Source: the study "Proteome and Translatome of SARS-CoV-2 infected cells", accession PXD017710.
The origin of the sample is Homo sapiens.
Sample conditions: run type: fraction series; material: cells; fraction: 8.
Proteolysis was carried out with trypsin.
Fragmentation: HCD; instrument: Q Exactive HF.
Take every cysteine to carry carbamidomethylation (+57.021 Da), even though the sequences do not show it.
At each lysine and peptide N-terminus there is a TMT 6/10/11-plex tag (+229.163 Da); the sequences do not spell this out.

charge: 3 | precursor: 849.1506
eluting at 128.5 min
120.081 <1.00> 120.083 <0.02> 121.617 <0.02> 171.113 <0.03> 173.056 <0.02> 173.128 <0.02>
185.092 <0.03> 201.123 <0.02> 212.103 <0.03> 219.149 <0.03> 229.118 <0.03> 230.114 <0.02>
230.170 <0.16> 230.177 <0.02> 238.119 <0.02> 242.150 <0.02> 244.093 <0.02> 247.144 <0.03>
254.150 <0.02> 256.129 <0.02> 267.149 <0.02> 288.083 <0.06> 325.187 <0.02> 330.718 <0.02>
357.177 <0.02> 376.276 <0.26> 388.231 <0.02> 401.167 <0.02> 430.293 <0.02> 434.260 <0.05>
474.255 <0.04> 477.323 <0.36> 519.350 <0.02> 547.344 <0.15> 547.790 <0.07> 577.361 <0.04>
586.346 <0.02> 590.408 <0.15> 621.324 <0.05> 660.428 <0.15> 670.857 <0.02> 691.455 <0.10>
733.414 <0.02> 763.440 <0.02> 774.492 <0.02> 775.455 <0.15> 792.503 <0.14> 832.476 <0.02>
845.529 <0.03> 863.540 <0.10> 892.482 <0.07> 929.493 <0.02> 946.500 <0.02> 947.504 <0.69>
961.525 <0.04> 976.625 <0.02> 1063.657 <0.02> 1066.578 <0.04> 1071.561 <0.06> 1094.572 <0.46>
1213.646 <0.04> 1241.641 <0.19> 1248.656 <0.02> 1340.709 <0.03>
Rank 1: GFLLDGDFFVAASLATTLTK
Est. probability: 99%
Mods: only the fixed ones; Precursor error: +2.1 ppm; Bond coverage: 17 of 19; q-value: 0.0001; Protein match: Coatomer subunit beta (COPB1, P53618); Species: Homo sapiens
Peak identities: y1 = 376.276 | y2 = 477.323 | y3 = 590.408 | y4 = 691.455 | y5 = 792.503 | y6 = 863.540 | y7 = 976.625 | y8 = 1063.657 | b2 = 434.260 | b3 = 547.344 | b4 = 660.428 | b5 = 775.455 | b6 = 832.476 | b7 = 947.504 | b8 = 1094.572 | b9 = 1241.641 | b10 = 1340.709 | y5-H2O = 774.492 | y6-H2O = 845.529 | b7-H2O = 929.493 | a3 = 519.350 | a8 = 1066.578 | a9 = 1213.646 | internal-VA = 171.113 | internal-DG = 173.056 | internal-SL-CO = 173.128 | internal-SL = 201.123 | internal-AAS-H2O = 212.103 | internal-FV-CO = 219.149 | internal-LD = 229.118 | internal-AAS = 230.114 | internal-VAA = 242.150 | internal-FV = 247.144 | internal-DGD = 288.083 | internal-LDGD = 401.167 | imm. F = 120.081 | whole tag = 230.170